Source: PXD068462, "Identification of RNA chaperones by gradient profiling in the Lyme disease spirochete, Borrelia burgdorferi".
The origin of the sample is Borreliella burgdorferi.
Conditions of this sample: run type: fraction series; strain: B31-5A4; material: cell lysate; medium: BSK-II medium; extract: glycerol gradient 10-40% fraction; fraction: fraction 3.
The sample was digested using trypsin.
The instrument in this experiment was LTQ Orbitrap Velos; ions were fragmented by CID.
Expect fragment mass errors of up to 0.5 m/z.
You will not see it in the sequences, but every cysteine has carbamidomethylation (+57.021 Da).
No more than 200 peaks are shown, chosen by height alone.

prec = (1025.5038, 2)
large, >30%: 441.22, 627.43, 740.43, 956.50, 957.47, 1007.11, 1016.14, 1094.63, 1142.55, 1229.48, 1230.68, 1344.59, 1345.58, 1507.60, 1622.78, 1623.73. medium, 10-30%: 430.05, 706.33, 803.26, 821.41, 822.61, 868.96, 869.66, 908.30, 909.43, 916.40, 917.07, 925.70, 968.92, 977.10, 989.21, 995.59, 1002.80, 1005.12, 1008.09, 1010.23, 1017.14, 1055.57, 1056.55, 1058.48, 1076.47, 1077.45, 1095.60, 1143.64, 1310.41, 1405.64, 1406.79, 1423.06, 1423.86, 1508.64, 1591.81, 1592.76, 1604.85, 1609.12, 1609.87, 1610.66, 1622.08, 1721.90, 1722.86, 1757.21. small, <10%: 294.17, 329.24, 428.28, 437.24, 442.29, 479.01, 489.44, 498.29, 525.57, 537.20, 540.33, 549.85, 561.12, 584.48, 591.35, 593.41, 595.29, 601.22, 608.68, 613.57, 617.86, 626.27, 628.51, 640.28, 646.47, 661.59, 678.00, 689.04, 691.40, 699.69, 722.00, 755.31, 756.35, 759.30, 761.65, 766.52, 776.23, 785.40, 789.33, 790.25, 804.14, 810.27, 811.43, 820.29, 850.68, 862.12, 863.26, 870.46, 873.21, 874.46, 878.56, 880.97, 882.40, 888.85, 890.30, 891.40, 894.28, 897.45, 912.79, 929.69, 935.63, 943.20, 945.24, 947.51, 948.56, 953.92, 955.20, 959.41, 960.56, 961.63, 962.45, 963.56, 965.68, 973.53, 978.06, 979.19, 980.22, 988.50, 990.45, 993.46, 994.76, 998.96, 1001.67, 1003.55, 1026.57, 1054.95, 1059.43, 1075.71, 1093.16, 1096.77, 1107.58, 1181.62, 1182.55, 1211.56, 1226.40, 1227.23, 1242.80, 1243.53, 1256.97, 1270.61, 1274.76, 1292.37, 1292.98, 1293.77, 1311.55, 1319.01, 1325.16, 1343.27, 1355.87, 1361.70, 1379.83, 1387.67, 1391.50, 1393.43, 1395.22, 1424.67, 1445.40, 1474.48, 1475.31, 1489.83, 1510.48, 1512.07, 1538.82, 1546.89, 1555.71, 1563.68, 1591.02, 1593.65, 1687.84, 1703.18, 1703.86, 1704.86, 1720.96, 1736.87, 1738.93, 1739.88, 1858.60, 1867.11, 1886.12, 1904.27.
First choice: ISQVDYDSSVSELSVFFK (almost certain, 99%)
Calculated mass: 2048.9943 Da | Error: -0.6 ppm | Matched intensity: 53% | Bond coverage: 16 of 17 | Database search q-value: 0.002 | Residues whose order the peaks leave open: F17-K18
Ion assignments: y2 294.17 | b3 329.24 | b4 428.28 | y3 441.22 | y3 M+1 442.29 | y4 540.33 | y5 627.43 | y5 M+1 628.51 | b6 706.33 | y6 740.43 | b7-H2O 803.26 | b7-H2O M+1 804.14 | b7 821.41 | y7 869.66 | b8-H2O 890.30 | b8 908.30 | y16^2+ 925.70 | y8 956.50 | y8 M+1 957.47 | y17^2+ 968.92 | b9 995.59 | parent-H2O^2+ 1016.14 | y9 1055.57 | y9 M+1 1056.55 | b10-H2O 1076.47 | b10-NH3 1077.45 | b10 1094.63 | b10 M+1 1095.60 | y10 1142.55 | y10 M+1 1143.64 | b11 1181.62 | b11 M+1 1182.55 | y11 1229.48 | b12 1310.41 | b12 M+1 1311.55 | y12 1344.59 | y12 M+1 1345.58 | b13-H2O 1405.64 | y13 1507.60 | y13 M+1 1508.64 | b15-H2O 1591.81 | b15-NH3 1592.76 | b15-NH3 M+1 1593.65 | b15 1609.87 | y14 1622.78 | y14 M+1 1623.73 | y15-H2O 1703.86 | y15 1721.90 | y15 M+1 1722.86